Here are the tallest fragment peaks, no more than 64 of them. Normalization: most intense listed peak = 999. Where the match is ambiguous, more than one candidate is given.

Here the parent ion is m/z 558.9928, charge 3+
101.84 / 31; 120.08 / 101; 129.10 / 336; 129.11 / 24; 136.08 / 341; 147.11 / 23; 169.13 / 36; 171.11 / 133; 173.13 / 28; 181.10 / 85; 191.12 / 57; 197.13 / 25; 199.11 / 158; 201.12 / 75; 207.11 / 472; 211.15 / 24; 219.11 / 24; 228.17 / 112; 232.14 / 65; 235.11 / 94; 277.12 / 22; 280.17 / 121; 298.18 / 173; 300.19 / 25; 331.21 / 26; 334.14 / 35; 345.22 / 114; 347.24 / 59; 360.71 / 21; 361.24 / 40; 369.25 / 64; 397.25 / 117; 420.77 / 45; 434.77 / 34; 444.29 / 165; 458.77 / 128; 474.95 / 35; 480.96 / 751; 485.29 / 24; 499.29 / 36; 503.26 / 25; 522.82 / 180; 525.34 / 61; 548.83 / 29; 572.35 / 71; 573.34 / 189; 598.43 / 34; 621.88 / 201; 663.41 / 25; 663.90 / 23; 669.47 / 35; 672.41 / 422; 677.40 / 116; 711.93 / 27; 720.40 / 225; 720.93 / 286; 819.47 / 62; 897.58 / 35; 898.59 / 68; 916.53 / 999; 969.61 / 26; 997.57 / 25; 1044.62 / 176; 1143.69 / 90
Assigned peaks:
232.14	y2
345.22	y3
444.29	y4
573.34	y5
720.40	y6
360.71	y6++
819.47	y7
916.53	y8
458.77	y8++
1044.62	y9
522.82	y9++
1143.69	y10
572.35	y10++
621.88	y11++
672.41	y12++
720.93	y13++
480.96	y13+++
235.11	b2
663.41	y12-H2O++
663.90	y12-NH3++
711.93	y13-H2O++
207.11	a2
169.13	PV-CO internal
171.11	IG internal
173.13	TV-CO internal
181.10	PT-H2O internal
197.13	PV internal
199.11	PT internal
201.12	TV internal
228.17	VK internal
277.12	FE internal
280.17	PTV-H2O internal
298.18	PTV internal
300.19	TVV internal
397.25	PTVV internal
525.34	PTVVK internal
120.08	Imm-F
129.11	Imm-R
136.08	Imm-Y
Proposed sequence: AYPTVVKPVFEVIGR
Estimated probability: 0.99
Other contenders: none close
Modifications: none
Elemental formula: C80H127N19O20
Theoretical neutral mass: 1673.9505 Da
Precursor mass error: +3.6 ppm
Share of listed intensity explained: 83%
Bonds covered: 12 of 14
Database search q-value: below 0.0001
Observed mass: 1673.957 Da
Order not shown by the fragments: A1-Y2, G14-R15

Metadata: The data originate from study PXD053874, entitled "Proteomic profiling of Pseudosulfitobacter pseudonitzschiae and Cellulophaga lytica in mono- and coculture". The study's record names Cellulophaga lytica and Pseudosulfitobacter pseudonitzschiae. Digestion of the proteins employed trypsin. Mass spectrometer: Orbitrap Exploris 480. Fragmentation method: HCD.